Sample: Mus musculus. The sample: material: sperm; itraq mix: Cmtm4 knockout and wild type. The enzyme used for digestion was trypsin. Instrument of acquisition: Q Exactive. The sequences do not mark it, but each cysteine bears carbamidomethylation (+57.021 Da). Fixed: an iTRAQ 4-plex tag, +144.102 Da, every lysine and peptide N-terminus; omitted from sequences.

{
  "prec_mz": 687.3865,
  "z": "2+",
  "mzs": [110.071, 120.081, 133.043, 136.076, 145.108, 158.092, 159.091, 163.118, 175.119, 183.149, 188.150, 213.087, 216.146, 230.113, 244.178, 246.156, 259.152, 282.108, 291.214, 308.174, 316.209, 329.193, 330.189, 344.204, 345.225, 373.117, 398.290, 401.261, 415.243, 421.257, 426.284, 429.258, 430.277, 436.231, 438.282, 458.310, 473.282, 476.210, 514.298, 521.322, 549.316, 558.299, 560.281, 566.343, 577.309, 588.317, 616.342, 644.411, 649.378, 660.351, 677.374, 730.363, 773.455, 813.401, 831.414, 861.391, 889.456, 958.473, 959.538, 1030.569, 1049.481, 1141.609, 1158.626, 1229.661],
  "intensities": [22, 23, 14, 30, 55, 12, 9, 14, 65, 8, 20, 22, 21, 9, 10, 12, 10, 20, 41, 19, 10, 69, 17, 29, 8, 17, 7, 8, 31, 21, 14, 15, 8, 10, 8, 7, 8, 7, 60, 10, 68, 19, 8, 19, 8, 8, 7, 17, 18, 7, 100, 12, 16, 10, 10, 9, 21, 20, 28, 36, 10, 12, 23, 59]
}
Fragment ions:
mz,ion
175.119,y1
246.156,y2
430.277,y4
644.411,y6
773.455,y7
959.538,y8
1030.569,y9
1158.626,y10
216.146,b1
344.204,b2
415.243,b3
730.363,b5
831.414,b6
158.092,y1-NH3
1141.609,y10-NH3
813.401,b6-H2O
188.150,a1
316.209,a2
159.091,immonium W
145.108,tag ion
Likeliest peptide: AQAWETLALAR
Certainty: 99%
Also possible: -
PTMs: only the fixed ones
Formula: C59[13C]3H100N17[15N]O17
Theoretical neutral mass: 1372.7585 Da
Precursor mass error: -0.0 ppm
Share of listed intensity explained: 32%
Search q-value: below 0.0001
Protein match: Solute carrier family 6, member 16 (Slc6a16, A0A1L1SR47)
Measured neutral mass: 1372.758 Da
Order taken from the database: A8-L9